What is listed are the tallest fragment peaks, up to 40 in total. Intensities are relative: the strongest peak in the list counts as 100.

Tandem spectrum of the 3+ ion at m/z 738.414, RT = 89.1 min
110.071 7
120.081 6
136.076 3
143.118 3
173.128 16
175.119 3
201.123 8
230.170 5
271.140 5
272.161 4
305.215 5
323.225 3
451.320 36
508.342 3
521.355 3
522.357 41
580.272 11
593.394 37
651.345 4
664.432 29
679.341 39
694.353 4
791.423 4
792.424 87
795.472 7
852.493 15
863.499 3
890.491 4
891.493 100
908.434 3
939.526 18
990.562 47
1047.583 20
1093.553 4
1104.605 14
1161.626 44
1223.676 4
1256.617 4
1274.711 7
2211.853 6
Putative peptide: [+304.2071]-C[+57.0215]DVIVVGGGISGMAAAK[+304.2071], 0.99
Modified residues: a TMTpro tag on the N-terminus, carbamidomethylation on C1 and a TMTpro tag on K17
Chemical formula: C83[13C]14H167N21[15N]4O28S2
Monoisotopic mass: 2212.2205 Da
Intensity explained: 90%
Bond coverage: 15 of 16
Taxon: Rattus norvegicus
Measured neutral mass: 2212.220 Da
What each peak is:
mz,ion
451.320,y(1)
522.357,y(2)
593.394,y(3)
664.432,y(4)
795.472,y(5)
852.493,y(6)
939.526,y(7)
1223.676,y(11)
580.272,b(2)
679.341,b(3)
792.424,b(4)
891.493,b(5)
990.562,b(6)
1047.583,b(7)
1104.605,b(8)
1161.626,b(9)
1274.711,b(10)
651.345,a(3)
863.499,a(5)
173.128,internal IS-28
201.123,internal IS
271.140,internal VGGG
305.215,tag ion

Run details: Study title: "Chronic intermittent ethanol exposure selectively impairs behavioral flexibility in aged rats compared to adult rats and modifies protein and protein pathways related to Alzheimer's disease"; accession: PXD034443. Sampled organism(s): Rattus norvegicus. Conditions of this sample: material: hippocampus; time: young adult (8 weeks old at start); tmt mix: ethanol gavage and water gavage rats; fraction: 8. Cleavage enzyme: trypsin. Instrument = Q Exactive HF.